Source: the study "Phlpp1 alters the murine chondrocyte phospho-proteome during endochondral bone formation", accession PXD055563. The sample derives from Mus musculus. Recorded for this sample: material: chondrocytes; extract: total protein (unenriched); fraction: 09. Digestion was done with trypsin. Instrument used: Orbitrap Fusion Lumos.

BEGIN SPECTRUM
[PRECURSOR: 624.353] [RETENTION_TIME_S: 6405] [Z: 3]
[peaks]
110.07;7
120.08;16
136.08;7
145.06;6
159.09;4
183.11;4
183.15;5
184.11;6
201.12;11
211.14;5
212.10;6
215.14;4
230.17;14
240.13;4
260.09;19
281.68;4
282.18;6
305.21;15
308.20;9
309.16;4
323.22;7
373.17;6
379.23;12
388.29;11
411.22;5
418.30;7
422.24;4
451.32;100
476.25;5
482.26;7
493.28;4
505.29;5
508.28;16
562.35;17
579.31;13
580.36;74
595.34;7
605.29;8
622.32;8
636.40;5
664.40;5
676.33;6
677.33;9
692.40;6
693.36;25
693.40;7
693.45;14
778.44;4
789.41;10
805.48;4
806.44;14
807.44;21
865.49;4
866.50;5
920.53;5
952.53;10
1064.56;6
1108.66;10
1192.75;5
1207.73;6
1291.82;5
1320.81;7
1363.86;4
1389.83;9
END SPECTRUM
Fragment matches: 451.32: y1 | 580.36: y2 | 693.45: y3 | 865.49: y5 | 952.53: y6 | 212.10: b2 | 309.16: b3 | 422.24: b4 | 493.28: b5 | 622.32: b6 | 693.36: b7 | 806.44: b8 | 562.35: y2-H2O | 281.68: y2-H2O^2 | 476.25: b5-NH3 | 605.29: b6-NH3 | 676.33: b7-NH3 | 789.41: b8-NH3 | 184.11: a2 | 778.44: a8 | 145.06: internal-SG | 183.11: internal-LS-H2O | 183.15: internal-PL-CO | 201.12: internal-LS | 211.14: internal-PL | 260.09: internal-SGD | 282.18: internal-PLA | 308.20: internal-PPL | 373.17: internal-LSGD | 379.23: internal-PPLA | 411.22: internal-PLAE | 482.26: internal-PLAEA | 508.28: internal-PPLAE | 579.31: internal-PPLAEA | 595.34: internal-PLAEAL | 305.21: tag ion
Suggested sequence: NPPLAEALLSGDLEK[TMTpro]
Estimated confidence: firm, 99%
Chemical formula: C77[13C]7H140N18[15N]2O27 | Theoretical neutral mass: 1870.0372 Da | Share of listed intensity explained: 70% | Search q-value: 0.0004 | From protein: Protein DDI1 homolog 2 (Ddi2, A2ADY9) | Species: Mus musculus | Order taken from the database: N1-P2, G11-D12